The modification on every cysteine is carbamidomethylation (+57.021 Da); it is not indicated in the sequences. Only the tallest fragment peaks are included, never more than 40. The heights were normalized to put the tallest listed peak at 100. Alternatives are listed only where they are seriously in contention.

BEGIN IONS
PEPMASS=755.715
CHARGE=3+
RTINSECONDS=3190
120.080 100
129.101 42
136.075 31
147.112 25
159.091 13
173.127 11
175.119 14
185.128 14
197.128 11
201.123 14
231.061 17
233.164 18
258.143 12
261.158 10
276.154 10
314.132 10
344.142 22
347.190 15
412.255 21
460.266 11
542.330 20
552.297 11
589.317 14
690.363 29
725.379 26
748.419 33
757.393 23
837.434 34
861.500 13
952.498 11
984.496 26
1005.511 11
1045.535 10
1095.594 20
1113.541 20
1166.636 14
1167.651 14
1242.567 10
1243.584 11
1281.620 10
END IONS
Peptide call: KPSVPTDLNAEEFFTELAEK (prob. 0.99)
Mods: none | Share of listed intensity explained: 55% | Bonds covered: 11 of 19 | Observed mass: 2264.123 Da
Annotated peaks: 147.112 y1, 276.154 y2, 347.190 y3, 589.317 y5, 690.363 y6, 837.434 y7, 984.496 y8, 1113.541 y9, 412.255 b4, 725.379 b7, 952.498 b9, 1281.620 b12, 129.101 y1-H2O, 258.143 y2-H2O, 185.128 int(LA), 197.128 int(VP), 314.132 int(PTD), 120.080 imm(F)

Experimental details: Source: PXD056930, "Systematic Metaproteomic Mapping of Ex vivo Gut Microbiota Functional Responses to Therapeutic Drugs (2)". Recorded for this sample: organism: human gut metagenome; material: feces (ex vivo cultured gut microbiota). Protein cleavage by trypsin. The spectra come from Orbitrap Exploris 480, and fragmentation was by HCD.